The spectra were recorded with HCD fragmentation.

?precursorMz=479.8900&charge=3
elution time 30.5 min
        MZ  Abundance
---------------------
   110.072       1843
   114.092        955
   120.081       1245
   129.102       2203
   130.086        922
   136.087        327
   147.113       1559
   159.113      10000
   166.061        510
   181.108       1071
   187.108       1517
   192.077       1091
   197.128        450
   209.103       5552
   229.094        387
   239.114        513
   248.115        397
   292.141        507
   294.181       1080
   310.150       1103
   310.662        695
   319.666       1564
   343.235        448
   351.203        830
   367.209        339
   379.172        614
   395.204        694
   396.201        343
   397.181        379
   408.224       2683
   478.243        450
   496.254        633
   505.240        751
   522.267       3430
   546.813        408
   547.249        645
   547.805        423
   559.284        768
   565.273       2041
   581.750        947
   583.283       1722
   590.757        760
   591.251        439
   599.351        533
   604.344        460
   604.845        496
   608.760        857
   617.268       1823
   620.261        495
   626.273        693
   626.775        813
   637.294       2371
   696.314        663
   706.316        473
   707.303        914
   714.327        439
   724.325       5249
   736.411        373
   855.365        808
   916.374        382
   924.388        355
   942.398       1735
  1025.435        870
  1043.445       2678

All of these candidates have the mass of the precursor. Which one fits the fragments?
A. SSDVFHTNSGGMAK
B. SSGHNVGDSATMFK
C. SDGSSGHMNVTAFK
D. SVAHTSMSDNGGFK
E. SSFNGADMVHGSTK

(D)

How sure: strong, 90%
Peaks accounted for: 147.113 y1, 294.181 y2, 351.203 y3, 408.224 y4, 522.267 y5, 637.294 y6, 724.325 y7, 855.365 y8, 942.398 y9, 1043.445 y10, 590.757 y11(2+), 626.273 y12(2+), 187.108 b2, 395.204 b4, 496.254 b5, 583.283 b6, 714.327 b7, 916.374 b9, 129.102 y1-H2O, 130.086 y1-NH3, 505.240 y5-NH3, 620.261 y6-NH3, 706.316 y7-H2O, 707.303 y7-NH3, 924.388 y9-H2O, 1025.435 y10-H2O, 581.750 y11-H2O(2+), 617.268 y12-H2O(2+), 478.243 b5-H2O, 565.273 b6-H2O, 696.314 b7-H2O, 159.113 a2, 367.209 a4, 181.108 int AH-CO, 209.103 int AH, 229.094 int NGG, 239.114 int HT, 292.141 int AHT-H2O, 310.150 int AHT, 397.181 int AHTS, 110.072 imm H, 120.081 imm F, 626.775 y12(2+) iso1